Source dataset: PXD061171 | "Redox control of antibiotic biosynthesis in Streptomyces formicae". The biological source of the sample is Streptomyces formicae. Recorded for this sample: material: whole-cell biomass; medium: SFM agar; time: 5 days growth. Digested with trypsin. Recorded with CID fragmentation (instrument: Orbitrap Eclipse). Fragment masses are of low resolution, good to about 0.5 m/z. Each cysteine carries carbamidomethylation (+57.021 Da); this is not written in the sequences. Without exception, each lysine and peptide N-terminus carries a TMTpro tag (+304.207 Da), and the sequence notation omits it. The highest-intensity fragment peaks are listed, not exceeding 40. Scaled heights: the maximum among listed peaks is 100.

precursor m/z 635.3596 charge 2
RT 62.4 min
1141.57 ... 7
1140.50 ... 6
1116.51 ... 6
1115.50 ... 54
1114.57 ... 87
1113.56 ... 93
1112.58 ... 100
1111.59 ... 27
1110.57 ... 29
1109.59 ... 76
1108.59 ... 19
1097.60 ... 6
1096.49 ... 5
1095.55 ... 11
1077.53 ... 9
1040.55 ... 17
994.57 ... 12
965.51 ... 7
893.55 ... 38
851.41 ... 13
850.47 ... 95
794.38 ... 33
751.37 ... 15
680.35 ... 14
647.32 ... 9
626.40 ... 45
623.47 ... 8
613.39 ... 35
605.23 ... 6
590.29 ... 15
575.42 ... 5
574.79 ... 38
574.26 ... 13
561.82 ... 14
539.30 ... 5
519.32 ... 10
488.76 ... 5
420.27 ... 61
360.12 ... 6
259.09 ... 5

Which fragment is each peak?
- 623.47: y(5)+
- 680.35: y(6)+ +G
- 751.37: y(7)+ +A
- 850.47: y(8)+ +V
- 420.27: b(1)+ +D
- 519.32: b(2)+ +V
- 590.29: b(3)+ +A
- 647.32: b(4)+ +G
- 794.38: b(5)+ +F
- 893.55: b(6)+ +V
- 994.57: b(7)+ +T
- 1095.55: b(8)+ +T
- 259.09: y(2)-NH3+
- 360.12: y(3)-NH3+
- 605.23: y(5)-H2O+
- 1077.53: b(8)-H2O+
- 626.40: parent-H2O++
- 851.41: y(8)+ 13C
- 1096.49: b(8)+ 13C

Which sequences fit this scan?
DVAGFVTTR (prob. 0.99)